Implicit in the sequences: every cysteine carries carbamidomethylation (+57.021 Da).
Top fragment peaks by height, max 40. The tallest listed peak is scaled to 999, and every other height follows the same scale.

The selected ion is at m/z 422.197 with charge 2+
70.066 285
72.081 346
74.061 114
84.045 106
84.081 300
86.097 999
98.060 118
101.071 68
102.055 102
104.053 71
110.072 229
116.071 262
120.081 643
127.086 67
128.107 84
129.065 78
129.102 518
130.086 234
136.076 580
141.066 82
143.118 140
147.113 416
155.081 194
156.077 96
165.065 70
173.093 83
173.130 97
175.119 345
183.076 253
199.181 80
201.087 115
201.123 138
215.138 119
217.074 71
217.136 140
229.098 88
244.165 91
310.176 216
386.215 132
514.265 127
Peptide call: (ac)-TGEGFYK
Conf.: 90%
Share of listed intensity explained: 49%
Bonds covered: 4 of 6
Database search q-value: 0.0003
Source protein: Hydroxyacyl-coenzyme A dehydrogenase, mitochondrial (Hadh, Q61425)
Position in protein: 306-312
Organism: Mus musculus
Observed mass: 842.379 Da
Residues the ladder does not order: T1-G2, G4-F5
Fragment assignments: 74.061: T immonium | 84.045: E-H2O immonium | 84.081: K-NH3 immonium | 102.055: E immonium | 116.071: a(1)+ | 120.081: F immonium | 129.102: y(1)-H2O+ | 130.086: y(1)-NH3+ | 136.076: Y immonium | 147.113: y(1)+ | 173.093: a(2)+ | 183.076: b(2)-H2O+ | 201.087: b(2)+ | 310.176: y(2)+ | 514.265: y(4)+

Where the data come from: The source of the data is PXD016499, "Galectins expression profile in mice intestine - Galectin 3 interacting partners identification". Taxonomy: Mus musculus. Conditions of this sample: strain: C57BL/6; material: jejunum enterocytes. The proteins had been digested by trypsin. Precursors were fragmented using HCD.